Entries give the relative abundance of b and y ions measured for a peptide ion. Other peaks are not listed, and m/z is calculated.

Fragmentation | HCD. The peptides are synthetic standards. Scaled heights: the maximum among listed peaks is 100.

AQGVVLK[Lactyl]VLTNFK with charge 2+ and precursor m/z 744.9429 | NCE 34
147.1128 13 y1
200.1030 99 b2
257.1244 100 b3
294.1812 20 y2
356.1928 33 b4
408.2242 30 y3
455.2613 6 b5
461.2738 2 y7^2+
509.2718 60 y4
568.3453 4 b6
622.3559 59 y5
721.4243 59 y6
768.4614 3 b7
921.5404 63 y7
1034.6245 81 y8
1133.6929 91 y9
1232.7612 9 y10
1289.7827 59 y11

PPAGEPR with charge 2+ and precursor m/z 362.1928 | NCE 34
175.1190 100 y1
195.1128 4 b2
266.1499 4 b3
272.1717 16 y2
401.2143 4 y3

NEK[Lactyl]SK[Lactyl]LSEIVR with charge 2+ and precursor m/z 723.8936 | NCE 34
175.1190 62 y1
244.0928 11 b2
274.1874 9 y2
387.2714 7 y3
444.2089 28 b3
516.3140 9 y4
602.3508 4 y9^2+
603.3461 42 y5
716.4301 48 y6
916.5462 15 y7
1003.5782 100 y8
1203.6943 38 y9

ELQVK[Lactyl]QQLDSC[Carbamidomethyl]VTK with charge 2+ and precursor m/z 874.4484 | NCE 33
147.1128 17 y1
243.1339 100 b2
248.1605 8 y2
347.2289 14 y3
371.1925 20 b3
470.2609 6 b4
507.2596 85 y4

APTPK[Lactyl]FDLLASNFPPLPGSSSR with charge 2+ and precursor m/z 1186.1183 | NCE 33
169.0972 12 b2
175.1190 5 y1
262.1510 3 y2
270.1448 7 b3
349.1830 4 y3
367.1976 2 b4
436.2150 3 y4
493.2365 5 y5
567.3137 6 b5
590.2892 79 y6
703.3734 3 y7
714.3821 4 b6
715.3754 3 y14^2+
800.4261 18 y8
829.4091 6 b7
897.4789 100 y9
942.4931 4 b8
1044.5472 20 y10
1051.5494 2 y19^2+
1055.5771 5 b9
1126.6143 1 b10
1158.5902 13 y11
1245.6222 34 y12
1316.6593 43 y13
1429.7434 24 y14
1474.7577 3 b13
1542.8275 13 y15
1657.8544 14 y16
1804.9229 11 y17